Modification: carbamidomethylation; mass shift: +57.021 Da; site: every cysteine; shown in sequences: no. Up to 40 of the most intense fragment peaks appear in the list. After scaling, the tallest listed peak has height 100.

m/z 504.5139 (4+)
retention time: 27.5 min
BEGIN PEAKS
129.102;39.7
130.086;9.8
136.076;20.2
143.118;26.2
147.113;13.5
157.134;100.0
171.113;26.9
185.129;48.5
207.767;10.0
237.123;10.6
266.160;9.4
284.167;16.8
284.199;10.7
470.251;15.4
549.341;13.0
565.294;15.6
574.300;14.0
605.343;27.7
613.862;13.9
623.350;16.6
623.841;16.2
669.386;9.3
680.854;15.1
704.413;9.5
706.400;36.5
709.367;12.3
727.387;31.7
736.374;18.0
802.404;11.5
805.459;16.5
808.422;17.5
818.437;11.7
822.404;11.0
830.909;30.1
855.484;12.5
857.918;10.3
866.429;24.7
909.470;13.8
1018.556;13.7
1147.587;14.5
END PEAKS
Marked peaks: 147.113 is y1 +K, 284.167 is y2 +H, 470.251 is y3 +W, 727.387 is y6 +GTV, 855.484 is y7 +K, 1018.556 is y8 +Y, 1147.587 is y9 +E, 574.300 is y9^2, 623.841 is y10^2 +V, 680.854 is y11^2 +N, 802.404 is y13^2 +DQ, 830.909 is y14^2 +G, 185.129 is b2 +AI, 284.199 is b3 +V, 866.429 is b16^2, 129.102 is y1-H2O, 130.086 is y1-NH3, 266.160 is y2-H2O, 709.367 is y6-H2O, 565.294 is y9-H2O^2, 736.374 is y12-NH3^2, 822.404 is y14-NH3^2, 857.918 is b16-NH3^2, 157.134 is a2, 143.118 is int. VA-CO, 171.113 is int. VA, 136.076 is imm. Y
Possible sequences:
1. AIVAGDQNVEYKGTVWHK - 99%
Mods: none
Formula: C91H139N25O27
Calculated monoisotopic mass: 2014.0272 Da
Precursor error: -0.4 ppm
Share of listed intensity explained: 74%
Bonds covered: 13 of 17
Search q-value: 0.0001
Source protein: Four and a half LIM domains protein 1 (FHL1, Q13642)
Position in protein: 107-124
Taxon: Homo sapiens
Neutral mass: 2014.026 Da
Order not fixed by the main ion series: A1-I2, D6-Q7, G13-V15

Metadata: Sample from Homo sapiens. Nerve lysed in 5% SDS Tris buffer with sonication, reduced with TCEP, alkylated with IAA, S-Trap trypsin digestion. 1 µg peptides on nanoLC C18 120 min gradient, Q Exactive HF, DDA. Sample conditions: material: sural nerve. Proteins were proteolysed with trypsin. How were the spectra acquired? On Q Exactive HF, using HCD.